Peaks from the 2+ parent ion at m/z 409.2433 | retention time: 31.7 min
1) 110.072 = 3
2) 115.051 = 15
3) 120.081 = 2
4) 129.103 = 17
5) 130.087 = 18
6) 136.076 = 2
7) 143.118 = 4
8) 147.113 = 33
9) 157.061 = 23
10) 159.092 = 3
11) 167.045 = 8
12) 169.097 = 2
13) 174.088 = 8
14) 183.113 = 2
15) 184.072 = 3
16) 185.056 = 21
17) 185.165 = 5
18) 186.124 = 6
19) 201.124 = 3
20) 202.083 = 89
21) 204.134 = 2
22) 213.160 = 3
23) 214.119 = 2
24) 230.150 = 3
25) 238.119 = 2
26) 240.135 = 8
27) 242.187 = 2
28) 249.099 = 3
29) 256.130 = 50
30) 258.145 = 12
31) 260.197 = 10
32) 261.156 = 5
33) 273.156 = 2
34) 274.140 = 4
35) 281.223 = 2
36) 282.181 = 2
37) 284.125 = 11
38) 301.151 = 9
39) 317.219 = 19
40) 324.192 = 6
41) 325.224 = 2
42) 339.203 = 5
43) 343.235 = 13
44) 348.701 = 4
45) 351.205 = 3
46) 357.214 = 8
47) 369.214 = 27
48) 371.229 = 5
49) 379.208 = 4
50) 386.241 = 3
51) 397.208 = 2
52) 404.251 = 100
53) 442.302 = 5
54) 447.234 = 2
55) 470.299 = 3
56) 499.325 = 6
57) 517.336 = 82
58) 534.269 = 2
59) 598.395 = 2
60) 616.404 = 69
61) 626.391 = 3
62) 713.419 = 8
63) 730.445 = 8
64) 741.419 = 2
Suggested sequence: SNVLSGIK (firm, 99%)
PTMs: none; Chemical formula: C35H64N10O12; Intensity explained: 73%; Bond coverage: 7 of 7; Taxon: Homo sapiens; Neutral mass: 816.472 Da; Residues whose order the peaks leave open: none
What each peak is: 147.113 is y1 | 260.197 is y2 | 317.219 is y3 | 404.251 is y4 | 517.336 is y5 | 616.404 is y6 | 730.445 is y7 | 202.083 is b2 | 301.151 is b3 | 129.103 is y1-H2O | 130.087 is y1-NH3 | 242.187 is y2-H2O | 386.241 is y4-H2O | 499.325 is y5-H2O | 598.395 is y6-H2O | 713.419 is y7-NH3 | 357.214 is y7-NH3++ | 184.072 is b2-H2O | 185.056 is b2-NH3 | 284.125 is b3-NH3 | 397.208 is b4-NH3 | 174.088 is a2 | 273.156 is a3 | 183.113 is int. LS-H2O | 185.165 is int. VL-CO | 186.124 is int. NV-CO | 201.124 is int. LS | 213.160 is int. VL | 214.119 is int. NV | 240.135 is int. LSG-H2O | 258.145 is int. LSG | 371.229 is int. LSGI

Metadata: Material from Homo sapiens was analysed. Protease for the digest: trypsin. Fragmentation was carried out by HCD.